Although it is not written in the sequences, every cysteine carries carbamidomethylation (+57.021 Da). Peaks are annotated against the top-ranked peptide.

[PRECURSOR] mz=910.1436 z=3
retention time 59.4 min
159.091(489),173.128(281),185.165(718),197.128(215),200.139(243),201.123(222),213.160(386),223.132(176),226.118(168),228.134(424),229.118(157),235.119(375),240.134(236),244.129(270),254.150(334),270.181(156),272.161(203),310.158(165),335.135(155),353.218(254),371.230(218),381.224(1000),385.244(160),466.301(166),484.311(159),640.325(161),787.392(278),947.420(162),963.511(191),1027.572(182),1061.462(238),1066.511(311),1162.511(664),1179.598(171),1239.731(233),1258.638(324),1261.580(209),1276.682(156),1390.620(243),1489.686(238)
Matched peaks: int. VT-CO at 173.128, a(2) at 185.165, int. VP at 197.128, int. VT at 201.123, b(2) at 213.160, int. VE at 229.118, int. PH at 235.119, int. DK at 244.129, int. IGT-H2O at 254.150, b(3) at 270.181, int. IGT at 272.161, b(4)-H2O at 353.218, b(4) at 371.230, y(3) at 381.224, int. IGTL at 385.244, b(5)-H2O at 466.301, b(5) at 484.311, y(5) at 640.325, y(6) at 787.392, y(7) at 947.420, y(8) at 1061.462, y(19)^2+ at 1066.511, y(9) at 1162.511, y(21)^2+ at 1179.598, b(13) at 1239.731, y(23)^2+ at 1258.638, y(10) at 1261.580, y(11) at 1390.620, y(12) at 1489.686
Rank 1: VIGTLLGSVDKGVVEVTNCFCVPHK [high, 99%]
PTMs: only the fixed ones | Elemental formula: C120H198N32O36S2 | Theoretical neutral mass: 2727.4088 Da | Error: +0.1 ppm | Share of listed intensity explained: 77% | From protein: Eukaryotic translation initiation factor 3 subunit F-1 (eIF3f1, Q9VN50) | Position in protein: 32-56 | Observed mass: 2727.409 Da | Order not shown by the fragments: V1-I2, G7-V13, C21-V22, P23-K25

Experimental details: The biological source of the sample is Drosophila melanogaster. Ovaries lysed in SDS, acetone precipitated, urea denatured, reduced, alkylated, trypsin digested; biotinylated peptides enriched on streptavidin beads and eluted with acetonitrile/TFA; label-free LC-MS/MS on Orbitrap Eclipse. The sample: material: ovary; genotype: transgenic Zucchini-TurboID; treatment: bait: Zucchini-TurboID; extract: streptavidin-enriched biotinylated peptides. The digesting enzyme was trypsin. Note that the data were acquired on Orbitrap Eclipse with HCD fragmentation.